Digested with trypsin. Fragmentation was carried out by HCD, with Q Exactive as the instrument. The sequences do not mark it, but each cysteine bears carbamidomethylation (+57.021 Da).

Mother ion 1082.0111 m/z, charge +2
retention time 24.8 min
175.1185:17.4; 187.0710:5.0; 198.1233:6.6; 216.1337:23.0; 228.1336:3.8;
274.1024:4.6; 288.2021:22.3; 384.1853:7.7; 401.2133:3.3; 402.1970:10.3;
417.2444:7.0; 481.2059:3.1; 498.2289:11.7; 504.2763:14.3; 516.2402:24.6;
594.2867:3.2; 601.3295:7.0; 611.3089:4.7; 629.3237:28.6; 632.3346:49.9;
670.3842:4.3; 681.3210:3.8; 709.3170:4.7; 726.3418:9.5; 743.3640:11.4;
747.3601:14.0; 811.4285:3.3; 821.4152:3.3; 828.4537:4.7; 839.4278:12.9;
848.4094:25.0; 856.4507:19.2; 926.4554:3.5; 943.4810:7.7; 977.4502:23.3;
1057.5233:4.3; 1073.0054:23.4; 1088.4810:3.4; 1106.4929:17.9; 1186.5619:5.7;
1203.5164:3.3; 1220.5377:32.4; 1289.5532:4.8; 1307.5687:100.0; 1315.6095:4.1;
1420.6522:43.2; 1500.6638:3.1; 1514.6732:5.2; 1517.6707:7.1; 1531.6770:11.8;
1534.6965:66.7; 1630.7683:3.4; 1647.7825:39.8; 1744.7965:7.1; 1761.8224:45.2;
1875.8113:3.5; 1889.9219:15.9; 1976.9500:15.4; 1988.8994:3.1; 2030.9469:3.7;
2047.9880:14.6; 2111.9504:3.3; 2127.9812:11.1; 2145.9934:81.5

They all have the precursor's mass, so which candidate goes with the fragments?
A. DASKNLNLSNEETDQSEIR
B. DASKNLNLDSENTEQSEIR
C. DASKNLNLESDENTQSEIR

A, i.e. DASKNLNLSNEETDQSEIR. Matched b and y ions per candidate: 32 for A, 24 for B and 24 for C.

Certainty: firm
Peak annotations: y1 175.1185, y2 288.2021, y3 417.2444, y4 504.2763, y5 632.3346, y6 747.3601, y7 848.4094, y8 977.4502, y9 1106.4929, y10 1220.5377, y11 1307.5687, y12 1420.6522, y13 1534.6965, y14 1647.7825, y15 1761.8224, y16 1889.9219, y17 1976.9500, y18 2047.9880, b2 187.0710, b3 274.1024, b4 402.1970, b5 516.2402, b6 629.3237, b7 743.3640, b8 856.4507, b9 943.4810, b10 1057.5233, b11 1186.5619, b12 1315.6095, b14 1531.6770, b17 1875.8113, b18 1988.8994, y9-H2O 1088.4810, y10-NH3 1203.5164, y11-H2O 1289.5532, y13-NH3 1517.6707, y15-NH3 1744.7965, y18-NH3 2030.9469, b4-H2O 384.1853, b5-H2O 498.2289, b6-H2O 611.3089, b7-NH3 726.3418, b8-NH3 839.4278, b9-NH3 926.4554, a6 601.3295, a8 828.4537, prec-H2O^2 1073.0054, int(SK-H2O) 198.1233, int(SK) 216.1337, int(NL) 228.1336, int(ASKN) 401.2133